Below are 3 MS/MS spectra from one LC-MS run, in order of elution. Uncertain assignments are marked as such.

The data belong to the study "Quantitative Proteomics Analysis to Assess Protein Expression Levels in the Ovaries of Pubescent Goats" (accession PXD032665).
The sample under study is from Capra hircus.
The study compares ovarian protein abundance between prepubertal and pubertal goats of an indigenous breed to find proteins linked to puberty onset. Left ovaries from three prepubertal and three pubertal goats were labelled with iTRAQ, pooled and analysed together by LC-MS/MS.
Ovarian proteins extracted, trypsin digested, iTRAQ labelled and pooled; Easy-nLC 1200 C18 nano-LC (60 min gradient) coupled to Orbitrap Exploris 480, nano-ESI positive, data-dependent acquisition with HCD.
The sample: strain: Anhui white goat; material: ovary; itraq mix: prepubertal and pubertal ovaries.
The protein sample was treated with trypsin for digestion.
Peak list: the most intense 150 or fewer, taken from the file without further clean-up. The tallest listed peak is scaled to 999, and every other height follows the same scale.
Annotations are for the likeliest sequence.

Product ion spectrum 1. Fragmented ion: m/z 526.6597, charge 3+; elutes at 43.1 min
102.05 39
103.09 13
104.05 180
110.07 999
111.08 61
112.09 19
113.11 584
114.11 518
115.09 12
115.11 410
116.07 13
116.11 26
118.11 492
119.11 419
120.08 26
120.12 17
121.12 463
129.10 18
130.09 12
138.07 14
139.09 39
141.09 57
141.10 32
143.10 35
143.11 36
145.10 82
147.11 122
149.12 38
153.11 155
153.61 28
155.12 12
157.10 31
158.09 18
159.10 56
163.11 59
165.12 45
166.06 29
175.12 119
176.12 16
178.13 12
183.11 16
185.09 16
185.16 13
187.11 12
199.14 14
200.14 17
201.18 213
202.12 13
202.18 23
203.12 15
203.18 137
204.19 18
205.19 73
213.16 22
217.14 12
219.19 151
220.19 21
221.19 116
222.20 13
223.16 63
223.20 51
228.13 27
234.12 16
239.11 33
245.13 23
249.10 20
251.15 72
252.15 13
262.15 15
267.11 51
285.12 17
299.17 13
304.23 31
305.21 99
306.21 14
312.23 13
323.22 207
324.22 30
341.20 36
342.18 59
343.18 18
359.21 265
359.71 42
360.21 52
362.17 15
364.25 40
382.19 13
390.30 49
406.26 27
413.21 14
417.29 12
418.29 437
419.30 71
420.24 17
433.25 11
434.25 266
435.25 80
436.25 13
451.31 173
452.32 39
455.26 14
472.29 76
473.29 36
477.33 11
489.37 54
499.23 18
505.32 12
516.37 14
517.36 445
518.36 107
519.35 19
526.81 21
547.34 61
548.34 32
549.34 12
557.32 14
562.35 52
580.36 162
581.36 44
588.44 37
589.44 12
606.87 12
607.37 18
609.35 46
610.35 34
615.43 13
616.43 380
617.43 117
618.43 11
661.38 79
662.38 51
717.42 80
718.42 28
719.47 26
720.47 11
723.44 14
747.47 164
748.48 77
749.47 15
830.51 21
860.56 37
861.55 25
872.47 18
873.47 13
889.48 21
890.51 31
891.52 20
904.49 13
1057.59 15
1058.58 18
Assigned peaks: 451.31 [y(1) +K(+304.21)] | 580.36 [y(2) +E] | 717.42 [y(3) +H] | 359.21 [y(3)++] | 830.51 [y(4) +L] | 418.29 [b(1) +(+304.21)-L] | 517.36 [b(2) +V] | 616.43 [b(3) +V] | 747.47 [b(4) +M] | 860.56 [b(5) +L] | 562.35 [y(2)-H2O] | 390.30 [a(1)] | 489.37 [a(2)] | 588.44 [a(3)] | 719.47 [a(4)] | 199.14 [internal-VV] | 223.16 [internal-LH-CO] | 239.11 [internal-HE-CO] | 249.10 [internal-HE-H2O] | 251.15 [internal-LH] | 267.11 [internal-HE] | 382.19 [internal-MLH] | 102.05 [imm E] | 104.05 [imm M] | 110.07 [imm H] | 305.21 [intact tag] | 113.11 [reporter ion] | 114.11 [reporter ion] | 115.11 [reporter ion] | 116.11 [reporter ion] | 118.11 [reporter ion] | 119.11 [reporter ion] | 120.12 [reporter ion] | 121.12 [reporter ion] | 111.08 [imm H M+1] | 252.15 [internal-LH M+1] | 306.21 [intact tag M+1] | 419.30 [b(1) M+1] | 452.32 [y(1) M+1] | 518.36 [b(2) M+1] | 581.36 [y(2) M+1] | 589.44 [a(3) M+1] | 617.43 [b(3) M+1] | 618.43 [b(3) M+2] | 718.42 [y(3) M+1] | 748.48 [b(4) M+1] | 861.55 [b(5) M+1]
Candidate: (+304.21)-LVVMLHEK(+304.21) via the M+1 peak - very strong, 99%
PTMs: an iTRAQ 8-plex tag on the N-terminus and an iTRAQ 8-plex tag on K8
Bond coverage: 7 of 7
Neutral mass: 1576.957 Da (M+1 peak)
Residues the ladder does not order: none

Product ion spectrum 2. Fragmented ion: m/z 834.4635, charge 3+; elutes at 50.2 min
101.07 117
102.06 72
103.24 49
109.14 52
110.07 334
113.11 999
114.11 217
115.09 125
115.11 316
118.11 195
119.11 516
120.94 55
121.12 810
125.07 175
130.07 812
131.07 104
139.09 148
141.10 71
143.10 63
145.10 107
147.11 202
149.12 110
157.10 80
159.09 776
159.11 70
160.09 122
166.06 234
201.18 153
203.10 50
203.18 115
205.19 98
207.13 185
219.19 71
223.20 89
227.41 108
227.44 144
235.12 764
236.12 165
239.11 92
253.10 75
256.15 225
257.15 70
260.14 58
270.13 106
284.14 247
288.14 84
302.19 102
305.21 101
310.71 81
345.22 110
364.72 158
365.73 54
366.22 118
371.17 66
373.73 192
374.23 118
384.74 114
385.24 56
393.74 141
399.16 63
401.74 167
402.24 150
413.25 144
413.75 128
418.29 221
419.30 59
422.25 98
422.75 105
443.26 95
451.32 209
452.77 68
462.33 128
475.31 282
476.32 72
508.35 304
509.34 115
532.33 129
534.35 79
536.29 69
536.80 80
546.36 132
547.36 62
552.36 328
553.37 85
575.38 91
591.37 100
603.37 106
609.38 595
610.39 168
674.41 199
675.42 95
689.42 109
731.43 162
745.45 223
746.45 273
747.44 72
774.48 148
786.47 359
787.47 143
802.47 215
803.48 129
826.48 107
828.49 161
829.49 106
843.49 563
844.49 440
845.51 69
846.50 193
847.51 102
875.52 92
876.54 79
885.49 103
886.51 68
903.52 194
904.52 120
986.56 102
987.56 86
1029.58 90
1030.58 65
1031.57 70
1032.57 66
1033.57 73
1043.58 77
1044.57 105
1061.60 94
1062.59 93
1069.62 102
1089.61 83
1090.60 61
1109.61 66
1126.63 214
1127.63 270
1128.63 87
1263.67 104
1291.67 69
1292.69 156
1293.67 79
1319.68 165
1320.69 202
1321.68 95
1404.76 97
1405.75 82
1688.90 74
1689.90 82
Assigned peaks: 451.32 [y(1) +K(+304.21)] | 552.36 [y(2) +T] | 746.45 [y(3) +H(+57.02)] | 373.73 [y(3)++] | 843.49 [y(4) +P] | 422.25 [y(4)++] | 1029.58 [y(5) +W] | 1126.63 [y(6) +P] | 418.29 [b(1) +(+304.21)-L] | 475.31 [b(2) +G] | 546.36 [b(3) +A] | 674.41 [b(4) +Q] | 745.45 [b(5) +A] | 846.50 [b(6) +T] | 534.35 [y(2)-H2O] | 364.72 [y(3)-H2O++] | 826.48 [y(4)-NH3] | 413.25 [y(4)-H2O++] | 1109.61 [y(6)-NH3] | 828.49 [b(6)-H2O] | 101.07 [imm Q] | 102.06 [imm E] | 110.07 [imm H] | 159.09 [imm W] | 113.11 [reporter ion] | 114.11 [reporter ion] | 115.11 [reporter ion] | 118.11 [reporter ion] | 119.11 [reporter ion] | 121.12 [reporter ion] | 160.09 [imm W M+1] | 374.23 [y(3)++ M+1] | 413.75 [y(4)-H2O++ M+1] | 419.30 [b(1) M+1] | 422.75 [y(4)++ M+1] | 547.36 [b(3) M+1] | 553.37 [y(2) M+1] | 675.42 [b(4) M+1] | 829.49 [b(6)-H2O M+1] | 844.49 [y(4) M+1] | 847.51 [b(6) M+1] | 1030.58 [y(5) M+1] | 1127.63 [y(6) M+1] | 1128.63 [y(6) M+2]
Candidate: (+304.21)-LGAQATWTELPWPH(+57.02)TK(+304.21) - moderate, 65%
Neutral mass: 2500.369 Da

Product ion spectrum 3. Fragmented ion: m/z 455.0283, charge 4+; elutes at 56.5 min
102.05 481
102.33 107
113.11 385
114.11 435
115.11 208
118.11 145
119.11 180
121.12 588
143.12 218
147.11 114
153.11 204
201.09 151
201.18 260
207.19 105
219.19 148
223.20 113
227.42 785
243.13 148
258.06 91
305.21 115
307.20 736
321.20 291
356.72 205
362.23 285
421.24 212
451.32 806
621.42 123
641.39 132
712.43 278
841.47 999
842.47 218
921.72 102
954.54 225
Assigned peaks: 451.32 [y(1) +K(+304.21)] | 621.42 [y(3) +GL] | 362.23 [b(1) +(+304.21)-G] | 641.39 [b(4) +PT(-18.01)V] | 712.43 [b(5) +A] | 841.47 [b(6) +E] | 954.54 [b(7) +I] | 102.05 [imm E] | 305.21 [intact tag] | 113.11 [reporter ion] | 114.11 [reporter ion] | 115.11 [reporter ion] | 118.11 [reporter ion] | 119.11 [reporter ion] | 121.12 [reporter ion] | 842.47 [b(6) M+1]
Candidate: (+304.21)-GPT(-18.01)VAEILEGLK(+304.21) - strong, 85%
PTMs: an iTRAQ 8-plex tag on the N-terminus, dehydration on T3 and an iTRAQ 8-plex tag on K12
Bond coverage: 7 of 11
Neutral mass: 1816.084 Da
Residues the ladder does not order: P2-V4, L8-E9, G10-L11